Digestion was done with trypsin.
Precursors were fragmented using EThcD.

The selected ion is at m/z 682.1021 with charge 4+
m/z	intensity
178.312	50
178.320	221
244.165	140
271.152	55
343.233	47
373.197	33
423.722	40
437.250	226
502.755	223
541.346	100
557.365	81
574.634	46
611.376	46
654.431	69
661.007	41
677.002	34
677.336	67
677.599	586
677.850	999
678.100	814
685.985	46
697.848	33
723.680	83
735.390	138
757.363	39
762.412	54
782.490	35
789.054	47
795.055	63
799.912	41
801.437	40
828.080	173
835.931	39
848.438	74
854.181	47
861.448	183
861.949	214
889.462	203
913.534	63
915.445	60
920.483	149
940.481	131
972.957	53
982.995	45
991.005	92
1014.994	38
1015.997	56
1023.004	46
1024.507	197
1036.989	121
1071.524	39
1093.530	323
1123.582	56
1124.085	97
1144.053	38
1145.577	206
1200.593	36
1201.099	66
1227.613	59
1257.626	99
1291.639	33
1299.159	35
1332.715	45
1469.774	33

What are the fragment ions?
y2 (244.165), y3 (343.233), b6²⁺ (373.197), b7²⁺ (423.722), c3 (437.250), b9²⁺ (502.755), z5 (541.346), y5 (557.365), y15³⁺ (574.634), z6 (654.431), y18³⁺ (661.007), precursor-H2O⁴⁺ (677.599), precursor-NH3⁴⁺ (677.850), precursor-NH3⁴⁺ isotope (678.100), b18³⁺ (685.985), z12²⁺ (697.848), b19³⁺ (723.680), c13²⁺ (735.390), b20³⁺ (757.363), c6 (762.412), z7 (782.490), b21³⁺ (795.055), c14²⁺ (799.912), b22³⁺ (828.080), y15²⁺ (861.448), y15²⁺ isotope (861.949), y8 (913.534), c16²⁺ (915.445), c8 (920.483), y17²⁺ (940.481), c17²⁺ (972.957), z18²⁺ (982.995), y18²⁺ (991.005), c18²⁺ (1036.989), c19²⁺ (1093.530), c20²⁺ (1144.053), z21²⁺ (1145.577), c21²⁺ (1200.593), c21²⁺ isotope (1201.099), z11 (1257.626), y23²⁺ (1299.159), c12 (1332.715), c13 (1469.774)

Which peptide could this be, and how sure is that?
KQYDPLTGTPLTHEAC(cam)DQLTIVPK
Posterior probability: 0.99
Alternative assignments: n/a

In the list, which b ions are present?
b6, b7, b9, b18, b19, b20, b21 and b22.

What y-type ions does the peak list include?
y2, y3, y5, y8, y15, y17, y18 and y23.

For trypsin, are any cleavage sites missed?
Missed sites: 1, after K1.